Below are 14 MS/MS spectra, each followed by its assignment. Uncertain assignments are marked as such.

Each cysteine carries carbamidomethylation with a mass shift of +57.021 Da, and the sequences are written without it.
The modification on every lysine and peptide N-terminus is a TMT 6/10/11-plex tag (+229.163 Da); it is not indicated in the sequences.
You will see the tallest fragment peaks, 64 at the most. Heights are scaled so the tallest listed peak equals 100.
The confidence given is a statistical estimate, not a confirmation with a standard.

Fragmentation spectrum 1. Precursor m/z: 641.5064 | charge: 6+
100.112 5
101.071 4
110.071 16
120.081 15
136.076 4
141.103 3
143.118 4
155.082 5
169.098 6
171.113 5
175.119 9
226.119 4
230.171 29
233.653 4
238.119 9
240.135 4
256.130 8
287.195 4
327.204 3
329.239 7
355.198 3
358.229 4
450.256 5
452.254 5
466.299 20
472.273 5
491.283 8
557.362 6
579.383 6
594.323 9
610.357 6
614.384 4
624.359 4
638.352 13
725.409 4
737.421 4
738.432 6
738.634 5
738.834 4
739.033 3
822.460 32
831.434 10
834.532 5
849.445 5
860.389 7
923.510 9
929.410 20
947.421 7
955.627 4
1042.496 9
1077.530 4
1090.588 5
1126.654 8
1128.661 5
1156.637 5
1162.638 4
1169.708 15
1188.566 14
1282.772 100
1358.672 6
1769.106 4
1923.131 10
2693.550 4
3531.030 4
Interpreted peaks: 101.071 -> immonium Q; 110.071 -> immonium H; 175.119 -> y1+; 226.119 -> GPA internal; 230.171 -> tag ion; 238.119 -> PAS-H2O internal; 240.135 -> PAA internal; 256.130 -> PAS internal; 355.198 -> AVSP internal; 594.323 -> b4-H3PO4+; 610.357 -> PASLQL internal; 624.359 -> y5+; 725.409 -> y6+; 822.460 -> y7+; 849.445 -> b7-H3PO4+; 860.389 -> b6+; 923.510 -> y8+; 929.410 -> b7-H2O+; 947.421 -> b7+; 1042.496 -> b8-H2O+; 1090.588 -> b9-H3PO4+; 1162.638 -> y11+; 1188.566 -> b9+; 1358.672 -> b11+
Best candidate: AHSS[Phospho]PASLQLGAVSPGTLTPTGVVSGPAATPTAQHLR, 0.70; or AHS[Phospho]SPASLQLGAVSPGTLTPTGVVSGPAATPTAQHLR, 0.20
The doubt is over which residue is modified.
Organism: Homo sapiens

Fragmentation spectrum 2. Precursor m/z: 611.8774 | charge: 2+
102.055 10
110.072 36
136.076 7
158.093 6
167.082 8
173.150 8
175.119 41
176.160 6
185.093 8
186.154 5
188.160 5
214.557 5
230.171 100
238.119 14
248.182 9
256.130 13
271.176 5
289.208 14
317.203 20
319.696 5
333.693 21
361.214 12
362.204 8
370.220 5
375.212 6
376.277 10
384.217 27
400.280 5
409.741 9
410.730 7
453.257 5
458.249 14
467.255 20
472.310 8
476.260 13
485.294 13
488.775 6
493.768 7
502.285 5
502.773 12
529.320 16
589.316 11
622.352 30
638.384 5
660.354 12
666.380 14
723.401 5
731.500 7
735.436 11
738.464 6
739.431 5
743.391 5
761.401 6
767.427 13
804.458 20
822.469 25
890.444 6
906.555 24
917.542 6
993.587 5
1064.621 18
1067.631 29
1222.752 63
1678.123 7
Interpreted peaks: 110.072 -> immonium H; 158.093 -> y1-NH3+; 175.119 -> y1+; 230.171 -> tag ion; 271.176 -> y2-NH3+; 289.208 -> a1+; 317.203 -> b1+; 485.294 -> b3+; 622.352 -> b4+; 735.436 -> b5+; 738.464 -> y6+; 804.458 -> b6-H2O+; 822.469 -> b6+; 906.555 -> y8+; 917.542 -> b7-H2O+; 1222.752 -> prec+
Best candidate: SPAHLSLIR, 0.99
Modified residues: only the fixed ones
Theoretical neutral mass: 1221.7396 Da
Organism: Homo sapiens

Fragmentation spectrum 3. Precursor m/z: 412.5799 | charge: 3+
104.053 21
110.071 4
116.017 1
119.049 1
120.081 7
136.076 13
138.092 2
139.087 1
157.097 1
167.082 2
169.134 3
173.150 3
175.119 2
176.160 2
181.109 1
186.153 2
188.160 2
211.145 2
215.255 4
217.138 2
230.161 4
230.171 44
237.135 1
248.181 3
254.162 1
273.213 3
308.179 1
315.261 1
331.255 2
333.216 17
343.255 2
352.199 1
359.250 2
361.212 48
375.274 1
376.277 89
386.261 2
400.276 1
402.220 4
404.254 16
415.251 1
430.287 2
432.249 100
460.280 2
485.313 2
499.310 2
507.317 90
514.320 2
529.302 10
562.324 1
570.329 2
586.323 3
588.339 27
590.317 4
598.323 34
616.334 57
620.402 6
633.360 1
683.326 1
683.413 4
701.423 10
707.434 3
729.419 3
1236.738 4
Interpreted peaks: 104.053 -> immonium M; 230.171 -> tag ion; 254.162 -> y2++; 333.216 -> a1+; 359.250 -> y1-NH3+; 361.212 -> b1+; 376.277 -> y1+; 404.254 -> a2+; 432.249 -> b2+; 507.317 -> y2+; 529.302 -> b3+; 588.339 -> a4+; 598.323 -> b4-H2O+; 616.334 -> b4+; 620.402 -> y3+; 701.423 -> a5+; 707.434 -> y4+; 729.419 -> b5+
Best candidate: MAPSIMK, 0.99
Modified residues: only the fixed ones
Theoretical neutral mass: 1234.7183 Da
Organism: Homo sapiens

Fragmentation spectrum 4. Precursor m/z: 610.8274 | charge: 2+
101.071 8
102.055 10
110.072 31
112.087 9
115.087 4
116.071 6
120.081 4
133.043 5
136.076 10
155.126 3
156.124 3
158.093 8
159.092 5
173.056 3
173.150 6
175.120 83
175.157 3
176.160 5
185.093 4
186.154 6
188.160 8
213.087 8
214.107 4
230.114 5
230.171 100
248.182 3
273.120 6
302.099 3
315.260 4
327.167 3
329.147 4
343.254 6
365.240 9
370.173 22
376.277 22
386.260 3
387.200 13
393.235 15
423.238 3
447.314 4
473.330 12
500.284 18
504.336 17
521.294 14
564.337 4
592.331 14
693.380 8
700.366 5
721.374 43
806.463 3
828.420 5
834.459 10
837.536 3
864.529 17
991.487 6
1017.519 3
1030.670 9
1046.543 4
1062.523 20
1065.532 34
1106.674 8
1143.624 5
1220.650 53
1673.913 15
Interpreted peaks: 101.071 -> immonium Q; 102.055 -> immonium E; 112.087 -> immonium R-NH3; 136.076 -> immonium Y; 158.093 -> y1-NH3+; 175.120 -> y1+; 230.171 -> tag ion; 273.120 -> y2-NH3+; 329.147 -> QAE internal; 365.240 -> a1+; 370.173 -> y3-NH3+; 387.200 -> y3+; 393.235 -> b1+; 500.284 -> y4+; 521.294 -> b2+; 564.337 -> a3+; 592.331 -> b3+; 693.380 -> a4+; 700.366 -> y6+; 721.374 -> b4+; 806.463 -> a5+; 828.420 -> y7+; 834.459 -> b5+; 1046.543 -> b7+; 1220.650 -> prec+
Best candidate: YQAEIPDR, 0.99
Modified residues: only the fixed ones
Theoretical neutral mass: 1219.6400 Da
Organism: Homo sapiens

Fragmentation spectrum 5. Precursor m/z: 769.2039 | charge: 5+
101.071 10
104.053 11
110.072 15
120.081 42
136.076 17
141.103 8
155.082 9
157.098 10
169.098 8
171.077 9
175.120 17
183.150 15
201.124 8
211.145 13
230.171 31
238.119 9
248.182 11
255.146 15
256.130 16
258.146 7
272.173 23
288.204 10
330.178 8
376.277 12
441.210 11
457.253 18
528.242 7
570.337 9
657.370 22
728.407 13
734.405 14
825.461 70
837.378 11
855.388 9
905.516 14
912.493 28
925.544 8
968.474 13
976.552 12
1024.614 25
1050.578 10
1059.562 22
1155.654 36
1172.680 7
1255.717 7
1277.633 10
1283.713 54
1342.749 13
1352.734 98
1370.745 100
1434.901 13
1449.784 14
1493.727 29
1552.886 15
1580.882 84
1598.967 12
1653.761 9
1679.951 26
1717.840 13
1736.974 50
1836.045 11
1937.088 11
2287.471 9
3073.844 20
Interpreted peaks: 101.071 -> immonium Q; 104.053 -> immonium M; 120.081 -> immonium F; 141.103 -> PA-CO internal; 155.082 -> PG internal; 157.098 -> VG internal; 169.098 -> PA internal; 175.120 -> y1+; 183.150 -> PL-CO internal; 201.124 -> IS internal; 211.145 -> PL internal; 230.171 -> tag ion; 238.119 -> TPG-H2O internal; 255.146 -> y2-NH3+; 256.130 -> TPG internal; 258.146 -> GVT internal; 272.173 -> y2+; 441.210 -> PGTGQ internal; 457.253 -> y4+; 528.242 -> PGTGQS internal; 570.337 -> y5+; 657.370 -> y6+; 728.407 -> y7+; 734.405 -> b11++; 825.461 -> y8+; 912.493 -> y9+; 925.544 -> b6+; 1024.614 -> b7+; 1059.562 -> y10+; 1155.654 -> b8+; 1255.717 -> a9+; 1277.633 -> y12+; 1283.713 -> b9+; 1342.749 -> a10+; 1352.734 -> b10-H2O+; 1370.745 -> b10+; 1449.784 -> b11-H2O+; 1552.886 -> a12+; 1580.882 -> b12+; 1679.951 -> b13+; 1717.840 -> y17+; 1736.974 -> b14+; 1836.045 -> b15+; 1937.088 -> b16+
Best candidate: RQPNISVMQSPLVGVTSTPGTGQSMFSPASIGQPR, 0.99
Modified residues: only the fixed ones
Theoretical neutral mass: 3840.9818 Da
Organism: Homo sapiens

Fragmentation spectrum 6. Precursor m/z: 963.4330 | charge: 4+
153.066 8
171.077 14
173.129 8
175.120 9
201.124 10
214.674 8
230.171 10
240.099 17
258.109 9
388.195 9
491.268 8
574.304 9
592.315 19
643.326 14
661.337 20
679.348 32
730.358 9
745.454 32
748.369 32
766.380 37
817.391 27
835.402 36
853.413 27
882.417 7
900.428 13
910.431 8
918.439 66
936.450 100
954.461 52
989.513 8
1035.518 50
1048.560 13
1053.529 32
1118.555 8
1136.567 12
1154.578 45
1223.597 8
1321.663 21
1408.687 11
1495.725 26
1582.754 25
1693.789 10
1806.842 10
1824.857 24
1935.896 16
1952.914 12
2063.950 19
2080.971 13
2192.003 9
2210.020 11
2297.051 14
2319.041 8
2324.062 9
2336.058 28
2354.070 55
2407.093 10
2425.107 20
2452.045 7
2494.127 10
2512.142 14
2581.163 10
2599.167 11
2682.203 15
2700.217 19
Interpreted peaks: 173.129 -> TV-CO internal; 175.120 -> y1+; 201.124 -> TV internal; 230.171 -> tag ion; 240.099 -> EQ-H2O internal; 258.109 -> EQ internal; 388.195 -> y4-H3PO4+; 491.268 -> b3+; 574.304 -> b4-H2O+; 592.315 -> b4+; 661.337 -> b5-H2O+; 679.348 -> b5+; 745.454 -> y5-H3PO4+; 748.369 -> b6-H2O+; 766.380 -> b6+; 835.402 -> b7-H2O+; 853.413 -> b7+; 936.450 -> b8-H2O+; 954.461 -> b8+; 1035.518 -> b9-H2O+; 1048.560 -> y8-H3PO4+; 1053.529 -> b9+; 1136.567 -> b10-H2O+; 1154.578 -> b10+; 1223.597 -> b11-H2O+; 1321.663 -> y11-H3PO4+; 1408.687 -> y12-H3PO4+; 1495.725 -> y13-H3PO4+; 1582.754 -> y14-H3PO4+; 1824.857 -> y16-H3PO4+; 1952.914 -> y17-H3PO4+; 2080.971 -> y18-H3PO4+; 2210.020 -> y19-H3PO4+; 2297.051 -> y20-H3PO4+; 2354.070 -> y21-H3PO4+; 2425.107 -> y22-H3PO4+; 2452.045 -> y21+; 2512.142 -> y23-H3PO4+; 2599.167 -> y24-H3PO4+; 2700.217 -> y25-H3PO4+
Best candidate: SSSTSSSTVTSSAGSEQQNQSSSGSESTDKGSS[Phospho]R, 0.55; or SSSTSSSTVTSSAGSEQQNQSSSGSESTDKGS[Phospho]SR, 0.45
The doubt is over which residue is modified.
Organism: Homo sapiens

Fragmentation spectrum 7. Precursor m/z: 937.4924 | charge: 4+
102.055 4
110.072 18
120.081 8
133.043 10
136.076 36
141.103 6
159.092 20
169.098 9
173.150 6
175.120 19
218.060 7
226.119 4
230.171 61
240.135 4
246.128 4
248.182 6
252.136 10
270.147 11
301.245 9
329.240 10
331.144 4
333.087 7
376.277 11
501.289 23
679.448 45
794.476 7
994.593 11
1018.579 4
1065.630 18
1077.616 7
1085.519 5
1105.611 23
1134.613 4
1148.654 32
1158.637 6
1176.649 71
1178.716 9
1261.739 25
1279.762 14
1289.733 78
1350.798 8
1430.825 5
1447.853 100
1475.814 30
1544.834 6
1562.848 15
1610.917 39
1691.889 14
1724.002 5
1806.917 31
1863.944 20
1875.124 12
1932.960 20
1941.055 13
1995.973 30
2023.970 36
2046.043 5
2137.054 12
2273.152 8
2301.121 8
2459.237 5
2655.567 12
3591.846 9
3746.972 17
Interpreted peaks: 102.055 -> immonium E; 120.081 -> immonium F; 133.043 -> immonium C(cam); 136.076 -> immonium Y; 141.103 -> PA-CO internal; 159.092 -> immonium W; 169.098 -> PA internal; 175.120 -> y1+; 218.060 -> GC internal; 230.171 -> tag ion; 252.136 -> PAT-H2O internal; 270.147 -> PAT internal; 301.245 -> a1+; 329.240 -> b1+; 331.144 -> GCI internal; 333.087 -> DGC internal; 501.289 -> b3+; 679.448 -> y3+; 794.476 -> y4+; 994.593 -> y6+; 1018.579 -> b5+; 1065.630 -> y7+; 1077.616 -> a6+; 1105.611 -> b6+; 1148.654 -> a7+; 1158.637 -> b7-H2O+; 1176.649 -> b7+; 1178.716 -> y8+; 1261.739 -> a8+; 1279.762 -> y9+; 1289.733 -> b8+; 1350.798 -> y10+; 1430.825 -> y11-NH3+; 1447.853 -> y11+; 1475.814 -> b9+; 1544.834 -> b10-H2O+; 1562.848 -> b10+; 1610.917 -> y12+; 1691.889 -> b11+; 1724.002 -> y13+; 1806.917 -> b12+; 1863.944 -> b13+; 1941.055 -> y15+; 1995.973 -> a14+; 2023.970 -> b14+; 2137.054 -> b15+; 3746.972 -> prec+
Best candidate: VGDKCSAIWSEDGCIYPATIASIDFKR, 0.99
Modified residues: only the fixed ones
Theoretical neutral mass: 3745.9416 Da
Organism: Homo sapiens

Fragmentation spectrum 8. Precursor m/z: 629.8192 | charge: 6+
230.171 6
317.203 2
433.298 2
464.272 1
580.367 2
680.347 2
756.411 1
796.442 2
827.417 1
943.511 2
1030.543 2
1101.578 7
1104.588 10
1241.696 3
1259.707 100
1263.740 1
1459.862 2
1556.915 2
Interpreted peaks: 230.171 -> tag ion; 756.411 -> b6+; 1263.740 -> y9+; 1459.862 -> y11+; 1556.915 -> y12+
Best candidate: GTEAPAVVTEEEDDDEETAPPVIAPRPDHTK, 0.60; or other, 0.40

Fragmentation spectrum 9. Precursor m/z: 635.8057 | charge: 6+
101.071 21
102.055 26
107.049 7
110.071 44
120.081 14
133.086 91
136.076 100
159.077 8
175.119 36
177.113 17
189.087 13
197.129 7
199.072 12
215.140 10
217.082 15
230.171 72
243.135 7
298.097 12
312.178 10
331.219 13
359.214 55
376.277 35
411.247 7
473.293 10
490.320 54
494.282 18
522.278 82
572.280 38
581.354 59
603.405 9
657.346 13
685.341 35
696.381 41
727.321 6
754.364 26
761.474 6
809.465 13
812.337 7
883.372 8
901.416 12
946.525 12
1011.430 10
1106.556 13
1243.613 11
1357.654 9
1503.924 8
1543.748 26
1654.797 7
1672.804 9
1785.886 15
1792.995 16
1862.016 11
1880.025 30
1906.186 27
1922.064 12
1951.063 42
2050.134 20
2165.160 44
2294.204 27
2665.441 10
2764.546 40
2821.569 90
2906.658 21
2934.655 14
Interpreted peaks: 101.071 -> immonium Q; 102.055 -> immonium E; 110.071 -> immonium H; 136.076 -> immonium Y; 175.119 -> y1+; 230.171 -> tag ion; 312.178 -> y2+; 331.219 -> a1+; 359.214 -> b1+; 411.247 -> y3+; 494.282 -> a2+; 522.278 -> b2+; 657.346 -> a3+; 685.341 -> b3+; 754.364 -> b4-H2O+; 901.416 -> b5+; 1654.797 -> y14-H2O+; 1672.804 -> y14+
Best candidate: EYYSEADASHCIQQILEAVLHCHQMGVVHR, 0.90
Modified residues: only the fixed ones
Theoretical neutral mass: 3808.8075 Da

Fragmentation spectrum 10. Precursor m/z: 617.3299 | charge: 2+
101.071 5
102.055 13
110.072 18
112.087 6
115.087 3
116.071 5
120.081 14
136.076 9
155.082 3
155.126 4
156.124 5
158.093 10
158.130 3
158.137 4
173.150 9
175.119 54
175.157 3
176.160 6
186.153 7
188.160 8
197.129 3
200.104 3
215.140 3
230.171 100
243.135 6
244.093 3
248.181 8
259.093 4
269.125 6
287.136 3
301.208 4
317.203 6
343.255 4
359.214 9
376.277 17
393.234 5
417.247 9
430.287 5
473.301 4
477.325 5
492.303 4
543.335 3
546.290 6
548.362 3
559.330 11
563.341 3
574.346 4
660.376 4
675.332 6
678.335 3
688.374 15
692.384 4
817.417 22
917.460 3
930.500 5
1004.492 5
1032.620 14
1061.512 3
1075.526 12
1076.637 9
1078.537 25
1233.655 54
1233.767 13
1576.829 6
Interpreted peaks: 102.055 -> immonium E; 112.087 -> immonium R-NH3; 158.093 -> y1-NH3+; 175.119 -> y1+; 230.171 -> tag ion; 287.136 -> y2-NH3+; 317.203 -> b1+; 417.247 -> y3+; 430.287 -> b2+; 546.290 -> y4+; 559.330 -> b3+; 660.376 -> a4+; 675.332 -> y5+; 688.374 -> b4+; 817.417 -> b5+; 917.460 -> y7+; 930.500 -> b6+; 1233.655 -> prec+
Best candidate: SLEEELER, 0.95
Modified residues: only the fixed ones
Theoretical neutral mass: 1232.6451 Da
Organism: Homo sapiens

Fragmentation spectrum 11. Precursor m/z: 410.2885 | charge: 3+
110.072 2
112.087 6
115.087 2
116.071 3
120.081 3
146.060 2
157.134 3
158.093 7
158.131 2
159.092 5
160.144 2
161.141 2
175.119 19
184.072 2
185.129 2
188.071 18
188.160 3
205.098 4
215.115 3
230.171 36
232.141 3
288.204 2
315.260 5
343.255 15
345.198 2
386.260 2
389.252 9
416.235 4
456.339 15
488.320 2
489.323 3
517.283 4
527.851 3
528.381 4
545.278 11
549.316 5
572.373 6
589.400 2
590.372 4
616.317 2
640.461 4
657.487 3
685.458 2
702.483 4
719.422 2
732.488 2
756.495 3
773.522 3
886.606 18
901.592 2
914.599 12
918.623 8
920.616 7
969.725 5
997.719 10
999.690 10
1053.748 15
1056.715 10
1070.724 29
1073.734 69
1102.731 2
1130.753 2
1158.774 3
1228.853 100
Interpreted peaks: 112.087 -> immonium R-NH3; 158.093 -> y1-NH3+; 175.119 -> y1+; 215.115 -> y2-NH3+; 230.171 -> tag ion; 232.141 -> y2+; 315.260 -> a1+; 343.255 -> b1+; 456.339 -> b2+; 572.373 -> y3-NH3+; 589.400 -> y3+; 640.461 -> b4+; 685.458 -> y4-NH3+; 702.483 -> y4+; 756.495 -> y5-NH3+; 773.522 -> y5+; 886.606 -> y6+; 969.725 -> a5+; 997.719 -> b5+; 1228.853 -> prec+
Best candidate: LLALKGR, 0.95
Modified residues: only the fixed ones
Theoretical neutral mass: 1227.8433 Da
Organism: Homo sapiens

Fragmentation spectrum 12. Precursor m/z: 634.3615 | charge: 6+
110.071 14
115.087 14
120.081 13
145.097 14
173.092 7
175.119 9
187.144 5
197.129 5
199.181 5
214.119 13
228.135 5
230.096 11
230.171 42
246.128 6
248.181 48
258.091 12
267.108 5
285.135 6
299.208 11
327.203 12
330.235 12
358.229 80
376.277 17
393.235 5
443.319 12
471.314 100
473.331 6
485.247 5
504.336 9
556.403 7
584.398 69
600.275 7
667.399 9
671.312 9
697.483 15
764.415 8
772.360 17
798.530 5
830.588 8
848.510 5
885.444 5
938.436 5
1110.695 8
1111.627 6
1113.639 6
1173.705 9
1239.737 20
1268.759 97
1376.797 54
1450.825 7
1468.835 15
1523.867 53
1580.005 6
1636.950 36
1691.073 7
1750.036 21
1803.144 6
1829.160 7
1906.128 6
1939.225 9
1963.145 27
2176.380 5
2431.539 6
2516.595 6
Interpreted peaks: no ion series assigned
Best candidate: unassigned

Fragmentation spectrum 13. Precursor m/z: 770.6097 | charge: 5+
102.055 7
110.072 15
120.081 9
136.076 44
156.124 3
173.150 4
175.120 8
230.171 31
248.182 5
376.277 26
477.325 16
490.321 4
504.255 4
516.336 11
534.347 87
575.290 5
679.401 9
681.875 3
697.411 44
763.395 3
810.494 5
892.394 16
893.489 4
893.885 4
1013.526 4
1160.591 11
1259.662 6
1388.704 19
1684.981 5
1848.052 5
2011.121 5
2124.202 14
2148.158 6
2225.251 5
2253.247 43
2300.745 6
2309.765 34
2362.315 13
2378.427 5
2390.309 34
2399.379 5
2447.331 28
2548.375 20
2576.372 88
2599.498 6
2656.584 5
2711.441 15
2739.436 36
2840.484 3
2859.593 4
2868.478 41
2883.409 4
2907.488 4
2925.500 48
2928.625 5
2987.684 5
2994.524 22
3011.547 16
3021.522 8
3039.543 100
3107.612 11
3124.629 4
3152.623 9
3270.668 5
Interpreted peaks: 102.055 -> immonium E; 110.072 -> immonium H; 136.076 -> immonium Y; 230.171 -> tag ion; 376.277 -> y1+; 477.325 -> y2+; 516.336 -> y3-H2O+; 534.347 -> y3+; 679.401 -> y4-H2O+; 681.875 -> b8++; 697.411 -> y4+; 810.494 -> y5+; 892.394 -> b6+; 1848.052 -> b11+; 2011.121 -> b12+; 2124.202 -> b13+; 2225.251 -> a14+; 2253.247 -> b14+; 2362.315 -> a15+; 2390.309 -> b15+; 2447.331 -> b16+; 2548.375 -> a17+; 2576.372 -> b17+; 2711.441 -> a18+; 2739.436 -> b18+; 2840.484 -> a19+; 2868.478 -> b19+; 2907.488 -> b20-H2O+; 2925.500 -> b20+; 3011.547 -> a21+; 3021.522 -> b21-H2O+; 3039.543 -> b21+; 3124.629 -> a22+; 3152.623 -> b22+
Best candidate: SEMEADIKAGKYLEHGEYEGNLYGTK, 0.98
Modified residues: only the fixed ones
Theoretical neutral mass: 3848.0114 Da
Organism: Homo sapiens

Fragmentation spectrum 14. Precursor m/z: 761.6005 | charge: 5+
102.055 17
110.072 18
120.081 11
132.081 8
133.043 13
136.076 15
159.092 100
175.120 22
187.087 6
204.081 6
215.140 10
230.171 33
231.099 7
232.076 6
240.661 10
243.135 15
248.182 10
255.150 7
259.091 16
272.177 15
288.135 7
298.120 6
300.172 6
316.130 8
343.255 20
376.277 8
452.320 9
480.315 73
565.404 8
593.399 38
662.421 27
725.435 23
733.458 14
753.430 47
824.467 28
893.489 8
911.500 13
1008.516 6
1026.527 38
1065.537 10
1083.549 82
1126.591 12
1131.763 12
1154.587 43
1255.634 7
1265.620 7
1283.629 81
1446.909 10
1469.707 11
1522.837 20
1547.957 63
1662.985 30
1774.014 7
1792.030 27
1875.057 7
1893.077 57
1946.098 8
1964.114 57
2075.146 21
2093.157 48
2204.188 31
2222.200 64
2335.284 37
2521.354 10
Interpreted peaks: 102.055 -> immonium E; 110.072 -> immonium H; 133.043 -> immonium C(cam); 159.092 -> immonium W; 175.120 -> y1+; 204.081 -> CA-CO internal; 215.140 -> LE-CO internal; 230.171 -> tag ion; 231.099 -> TE internal; 232.076 -> CA internal; 240.661 -> b2++; 243.135 -> LE internal; 272.177 -> WL-CO internal; 288.135 -> EW-CO internal; 298.120 -> EW-H2O internal; 300.172 -> WL internal; 316.130 -> EW internal; 343.255 -> b1+; 452.320 -> a2+; 480.315 -> b2+; 565.404 -> a3+; 593.399 -> b3+; 725.435 -> a4+; 753.430 -> b4+; 824.467 -> b5+; 893.489 -> b6-H2O+; 911.500 -> b6+; 1008.516 -> b7-H2O+; 1026.527 -> b7+; 1065.537 -> b8-H2O+; 1083.549 -> b8+; 1126.591 -> a9+; 1131.763 -> y5+; 1154.587 -> b9+; 1255.634 -> a10+; 1265.620 -> b10-H2O+; 1283.629 -> b10+; 1446.909 -> y8+; 1469.707 -> b11+; 1547.957 -> y9+; 1662.985 -> y10+; 1774.014 -> y11-H2O+; 1792.030 -> y11+; 1875.057 -> y12-H2O+; 1893.077 -> y12+; 1946.098 -> y13-H2O+; 1964.114 -> y13+; 2075.146 -> y14-H2O+; 2093.157 -> y14+; 2204.188 -> y15-H2O+; 2222.200 -> y15+; 2335.284 -> y16+; 2521.354 -> y17+
Best candidate: LHICASDGAEWLEEATEDTSVEKLKER, 0.99
Modified residues: only the fixed ones
Theoretical neutral mass: 3802.9656 Da
Organism: Homo sapiens

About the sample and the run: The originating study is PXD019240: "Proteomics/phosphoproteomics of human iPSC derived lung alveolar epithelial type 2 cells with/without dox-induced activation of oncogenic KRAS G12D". Origin (species): Homo sapiens. Protease used: trypsin. Note that the instrument was Q Exactive HF-X. Processing: isotope clusters collapsed and converted to charge 1; other peaks left as measured.